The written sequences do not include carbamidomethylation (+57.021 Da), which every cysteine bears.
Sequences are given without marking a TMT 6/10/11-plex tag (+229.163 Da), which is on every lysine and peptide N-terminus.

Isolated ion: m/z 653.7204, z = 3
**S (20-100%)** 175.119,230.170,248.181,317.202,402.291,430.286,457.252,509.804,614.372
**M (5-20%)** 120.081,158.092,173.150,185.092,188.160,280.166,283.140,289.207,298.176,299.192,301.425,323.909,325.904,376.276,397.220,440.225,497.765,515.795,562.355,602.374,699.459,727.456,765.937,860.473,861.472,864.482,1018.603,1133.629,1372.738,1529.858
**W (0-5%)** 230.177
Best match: SIPSLVDGFKPGQR (confidence 99%)
Calculated mass: 1958.1355 Da | Error: +2.0 ppm | Share of listed intensity explained: 75% | Bond coverage: 8 of 13 | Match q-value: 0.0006 | Protein: DNA topoisomerase 2-beta (Top2b, Q64511) | Neutral mass: 1958.139 Da | Stretches of unproven order: P3-S4, G8-K10, P11-Q13
Peaks accounted for: 175.119 = y1; 457.252 = y4; 1018.603 = y7; 509.804 = y7++; 1133.629 = y8; 1529.858 = y12; 317.202 = b1; 430.286 = b2; 614.372 = b4; 727.456 = b5; 158.092 = y1-NH3; 440.225 = y4-NH3; 289.207 = a1; 402.291 = a2; 699.459 = a5; 185.092 = internal PS; 280.166 = internal IPS-H2O; 283.140 = internal PGQ; 298.176 = internal IPS; 562.355 = internal GFK; 120.081 = immonium F; 230.170 = whole tag

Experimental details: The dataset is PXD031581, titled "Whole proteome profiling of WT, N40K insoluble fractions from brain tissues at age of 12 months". Taxonomy: Mus musculus. The sample: run type: fraction series; material: hippocampus; time: 12 months of age; extract: RIPA-insoluble fraction (8 M urea, 2% SDS); tmt mix: wild type and N40K transgenic; fraction: 32. The peptides result from digestion with trypsin. Mass spectrometer: Q Exactive HF. Fragmentation method: HCD.